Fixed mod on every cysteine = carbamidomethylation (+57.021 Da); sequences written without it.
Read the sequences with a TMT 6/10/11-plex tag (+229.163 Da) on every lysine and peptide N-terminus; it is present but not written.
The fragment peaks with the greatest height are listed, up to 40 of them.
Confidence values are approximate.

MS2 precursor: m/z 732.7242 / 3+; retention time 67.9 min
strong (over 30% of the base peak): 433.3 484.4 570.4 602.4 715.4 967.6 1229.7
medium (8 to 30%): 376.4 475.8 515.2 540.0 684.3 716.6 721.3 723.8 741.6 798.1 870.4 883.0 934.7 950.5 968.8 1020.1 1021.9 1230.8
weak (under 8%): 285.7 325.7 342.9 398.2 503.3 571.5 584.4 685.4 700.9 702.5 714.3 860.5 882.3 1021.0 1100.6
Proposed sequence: VSSVLPGCAEPWNHGK (0.99)
Mods: only the fixed ones
Theoretical neutral mass: 2195.1563 Da
Precursor mass error: -2.5 ppm
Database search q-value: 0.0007
Taxon: Homo sapiens
Precursor neutral mass: 2195.151 Da
Cleavage: one end was not made by the enzyme
Annotated peaks:
| m/z | ion |
|---|---|
| 376.4 | y_1 |
| 433.3 | y_2 |
| 570.4 | y_3 |
| 285.7 | y_3^2+ |
| 342.9 | y_4^2+ |
| 870.4 | y_5 |
| 967.6 | y_6 |
| 484.4 | y_6^2+ |
| 741.6 | y_11^2+ |
| 798.1 | y_12^2+ |
| 934.7 | y_15^2+ |
| 503.3 | b_3 |
| 602.4 | b_4 |
| 715.4 | b_5 |
| 515.2 | b_8^2+ |
| 1100.6 | b_9 |
| 1229.7 | b_10 |
| 950.5 | y_6-NH3 |
| 398.2 | b_2-H2O |
| 571.5 | y_3 13C |
| 968.8 | y_6 13C |
| 1230.8 | b_10 13C |

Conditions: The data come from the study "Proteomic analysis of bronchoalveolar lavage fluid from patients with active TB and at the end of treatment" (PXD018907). Organism(s): Homo sapiens. Conditions of this sample: material: bronchoalveolar lavage fluid supernatant; mixed groups: active TB pretreatment and end of treatment in one TMT set; extract: albumin and IgG depleted, C18 StageTip fractionated peptides; fraction: fraction 7. Digested with trypsin. Instrument used: Orbitrap Fusion Lumos. Fragmentation used: CID. Expect fragment mass errors of up to 0.5 m/z.